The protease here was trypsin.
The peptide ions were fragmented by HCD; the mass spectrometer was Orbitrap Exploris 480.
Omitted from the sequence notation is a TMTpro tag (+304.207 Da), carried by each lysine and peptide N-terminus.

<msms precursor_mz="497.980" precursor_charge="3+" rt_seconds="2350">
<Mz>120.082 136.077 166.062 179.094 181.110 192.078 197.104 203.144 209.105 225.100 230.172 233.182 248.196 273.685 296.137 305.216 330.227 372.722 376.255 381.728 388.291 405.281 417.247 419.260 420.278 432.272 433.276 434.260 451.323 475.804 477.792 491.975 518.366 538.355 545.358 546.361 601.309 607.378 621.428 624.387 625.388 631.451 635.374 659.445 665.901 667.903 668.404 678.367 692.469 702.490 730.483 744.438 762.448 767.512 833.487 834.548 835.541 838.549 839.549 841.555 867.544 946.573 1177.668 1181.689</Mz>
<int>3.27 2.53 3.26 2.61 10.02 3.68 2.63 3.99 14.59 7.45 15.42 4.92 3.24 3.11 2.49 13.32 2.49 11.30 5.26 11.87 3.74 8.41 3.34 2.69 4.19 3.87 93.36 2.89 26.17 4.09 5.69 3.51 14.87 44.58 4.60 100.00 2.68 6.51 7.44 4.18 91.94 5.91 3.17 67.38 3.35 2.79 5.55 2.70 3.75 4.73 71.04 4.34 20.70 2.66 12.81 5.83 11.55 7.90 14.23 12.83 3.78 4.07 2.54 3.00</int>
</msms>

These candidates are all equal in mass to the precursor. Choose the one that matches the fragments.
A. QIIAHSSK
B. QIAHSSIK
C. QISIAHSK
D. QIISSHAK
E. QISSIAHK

Answer: A
b and y ion matches: 14 for A, 4 for B, 6 for C, 7 for D and 4 for E.

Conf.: almost certain
Interpreted peaks:
546.361 b2
433.276 b1
625.388 y3
730.483 b4
659.445 b3
538.355 y2
451.323 y1
762.448 y4
518.366 a2
209.105 int. AH
839.549 a5
305.216 cleaved tag
833.487 y5
381.728 y4++
372.722 y4-H2O++
181.110 int. AH-CO
405.281 a1
225.100 int. HS
607.378 y3-H2O
631.451 a3
477.792 b6++
702.490 a4
744.438 y4-H2O
946.573 y6
867.544 b5
491.975 p-H2O+++
417.247 y5++
197.104 int. HS-CO
296.137 int. AHS